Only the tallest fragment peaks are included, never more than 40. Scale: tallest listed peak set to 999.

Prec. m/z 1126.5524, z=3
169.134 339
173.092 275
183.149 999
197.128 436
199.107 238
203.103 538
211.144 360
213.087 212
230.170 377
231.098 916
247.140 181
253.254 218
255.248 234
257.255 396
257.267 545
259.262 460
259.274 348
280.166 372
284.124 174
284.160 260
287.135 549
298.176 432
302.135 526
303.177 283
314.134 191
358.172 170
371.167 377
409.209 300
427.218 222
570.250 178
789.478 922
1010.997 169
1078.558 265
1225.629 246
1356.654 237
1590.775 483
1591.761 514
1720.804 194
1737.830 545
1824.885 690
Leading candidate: TEATGQIETPISEPVSFSFMFSSDK(+229.16)EQR
Assignment confidence: 90%
Lower-ranked matches: none in contention
Chemical formula: C145[13C]4H230N35[15N]O51S
Calculated monoisotopic mass: 3376.6336 Da
Precursor mass error: +0.5 ppm
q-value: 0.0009
Precursor neutral mass: 3376.635 Da
Residues whose order the peaks leave open: T1-E2, T4-E13, P14-V15, S18-F19, S22-D24, K25-E26, Q27-R28
Peak labels:
- y2, 303.18
- y4, 789.48
- y7, 1078.56
- y8, 1225.63
- y9, 1356.65
- y11, 1590.78
- y12, 1737.83
- y13, 1824.89
- y15^2, 1011.00
- b2, 231.10
- b3, 302.14
- y12-NH3, 1720.80
- b2-H2O, 213.09
- b3-H2O, 284.12
- b6-H2O, 570.25
- a2, 203.10
- int(PV-CO), 169.13
- int(AT), 173.09
- int(PI-CO), 183.15
- int(PV), 197.13
- int(TP), 199.11
- int(PI), 211.14
- int(PIS-H2O), 280.17
- int(PVS), 284.16
- int(TGQ), 287.14
- int(PIS), 298.18
- int(SEP), 314.13
- int(ATGQ), 358.17
- int(PISE), 427.22
- tag ion, 230.17

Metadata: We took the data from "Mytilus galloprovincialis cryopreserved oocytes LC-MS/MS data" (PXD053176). Sample origin: Mytilus galloprovincialis. Experimental condition: material: oocytes; multiplexed conditions: seawater control, DMSO 1.5 M, ethylene glycol 1.5 M, each cryoprotectant with flash freezing or monitored slow freezing; fraction: 5. Proteins were proteolysed with trypsin. What were the spectra measured on? LTQ Orbitrap Elite.